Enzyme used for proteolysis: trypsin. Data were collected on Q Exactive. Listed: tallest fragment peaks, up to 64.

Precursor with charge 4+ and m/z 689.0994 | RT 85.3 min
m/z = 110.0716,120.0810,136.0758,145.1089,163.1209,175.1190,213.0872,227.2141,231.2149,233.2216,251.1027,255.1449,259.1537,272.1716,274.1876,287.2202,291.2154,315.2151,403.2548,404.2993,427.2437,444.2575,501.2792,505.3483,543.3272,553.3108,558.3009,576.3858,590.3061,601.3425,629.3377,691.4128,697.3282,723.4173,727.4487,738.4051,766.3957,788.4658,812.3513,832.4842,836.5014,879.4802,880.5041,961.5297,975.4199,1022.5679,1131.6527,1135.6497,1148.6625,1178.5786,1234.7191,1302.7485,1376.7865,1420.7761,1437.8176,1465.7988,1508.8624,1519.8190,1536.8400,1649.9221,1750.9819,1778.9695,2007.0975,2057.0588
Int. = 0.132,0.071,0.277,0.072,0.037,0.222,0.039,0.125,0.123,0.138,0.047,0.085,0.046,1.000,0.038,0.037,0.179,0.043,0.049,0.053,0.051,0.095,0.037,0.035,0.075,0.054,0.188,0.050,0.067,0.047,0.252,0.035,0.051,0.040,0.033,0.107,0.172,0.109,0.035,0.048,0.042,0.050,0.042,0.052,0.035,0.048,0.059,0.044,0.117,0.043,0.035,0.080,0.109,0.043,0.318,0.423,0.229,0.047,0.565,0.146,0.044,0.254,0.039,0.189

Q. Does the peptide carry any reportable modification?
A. Yes. Mods: an iTRAQ 4-plex tag on the N-terminus.

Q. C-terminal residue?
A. R = arginine.

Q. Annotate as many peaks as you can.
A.
  110.07 immonium H
  120.08 immonium F
  136.08 immonium Y
  145.11 cleaved tag
  175.12 y1
  213.09 internal-DP
  255.14 y2-NH3
  272.17 y2
  287.22 a2
  315.22 b2
  444.26 b3
  558.30 b4
  601.34 a5
  629.34 b5
  697.33 y5
  738.41 a6
  766.40 b6
  812.35 y6
  879.48 b7
  975.42 y7
  1148.66 b9
  1302.75 b11
  1465.80 b12
  1519.82 b13-NH3
  1536.84 b13
  1649.92 b14
  1750.98 a15
  1778.97 b15
  2057.06 b17

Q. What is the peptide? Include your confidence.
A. [+144.1021]-GLENAHILRPGYAIEYDYFDPR
Certainty: very high, 99%

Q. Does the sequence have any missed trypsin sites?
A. None.

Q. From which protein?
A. tRNA uridine 5-carboxymethylaminomethyl modification enzyme MnmG (mnmG, Q5F5Y0), residues 333 to 354.